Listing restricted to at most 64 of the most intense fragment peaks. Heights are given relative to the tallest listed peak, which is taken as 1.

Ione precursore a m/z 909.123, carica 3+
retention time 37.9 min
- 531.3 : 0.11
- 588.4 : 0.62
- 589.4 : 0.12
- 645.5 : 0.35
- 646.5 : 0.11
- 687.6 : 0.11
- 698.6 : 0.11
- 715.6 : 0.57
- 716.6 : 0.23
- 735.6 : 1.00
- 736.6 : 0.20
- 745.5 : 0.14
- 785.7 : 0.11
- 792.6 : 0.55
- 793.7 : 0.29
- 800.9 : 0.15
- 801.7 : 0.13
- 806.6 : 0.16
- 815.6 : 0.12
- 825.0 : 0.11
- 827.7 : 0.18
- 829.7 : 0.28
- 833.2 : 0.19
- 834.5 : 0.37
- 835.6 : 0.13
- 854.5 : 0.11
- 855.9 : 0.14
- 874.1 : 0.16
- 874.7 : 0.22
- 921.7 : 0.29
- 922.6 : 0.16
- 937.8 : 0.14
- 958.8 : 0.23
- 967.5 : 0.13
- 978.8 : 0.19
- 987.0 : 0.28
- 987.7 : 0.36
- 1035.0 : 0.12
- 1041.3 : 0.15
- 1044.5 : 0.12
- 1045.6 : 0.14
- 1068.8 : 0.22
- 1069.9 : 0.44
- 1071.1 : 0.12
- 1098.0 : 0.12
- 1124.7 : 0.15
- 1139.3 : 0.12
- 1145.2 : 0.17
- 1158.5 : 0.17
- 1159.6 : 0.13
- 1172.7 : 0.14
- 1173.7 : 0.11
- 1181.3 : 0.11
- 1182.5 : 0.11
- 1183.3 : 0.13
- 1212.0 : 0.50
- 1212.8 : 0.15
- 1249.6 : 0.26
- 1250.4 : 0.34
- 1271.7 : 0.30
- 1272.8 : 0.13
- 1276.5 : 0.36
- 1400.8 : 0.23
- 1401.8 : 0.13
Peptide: NLPQYVSNELLEE[Carbamidomethyl]AFSVFGQVER
Confidence in the match: tentative, 60%
Runners-up: NLPQYVSNELLE[Carbamidomethyl]EAFSVFGQVER (speculative, 30%)
The peaks do not settle the modification site.
Source protein: Non-POU domain-containing octamer-binding protein (Nono, Q99K48)
Protein positions: 156-178
Explained peaks, assuming the first: y4 531.3, y5 588.4, y5 13C 589.4, b6-NH3 698.6, b6 715.6, b6 13C 716.6, y6 735.6, y6 13C 736.6, b14 2+ 829.7, y7 834.5, y7 13C 835.6, y8 921.7, y8 13C 922.6, b16-H2O 2+ 937.8, b9 1045.6, y9 1068.8, b18 2+ 1069.9, b10 1158.5, b10 13C 1159.6, b21 2+ 1212.0, y21 2+ 1249.6, b11 1271.7, b11 13C 1272.8, b22 2+ 1276.5, b12 1400.8, b12 13C 1401.8

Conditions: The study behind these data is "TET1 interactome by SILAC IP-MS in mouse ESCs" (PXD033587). Taxonomy: Mus musculus. Sample conditions: material: embryonic stem cells; silac mix: empty vector IP (light) vs Tet1 FLAG IP (heavy). Proteins were digested with trypsin. Recorded with CID fragmentation (instrument: LTQ Orbitrap Velos). Expect fragment mass errors of up to 0.5 m/z.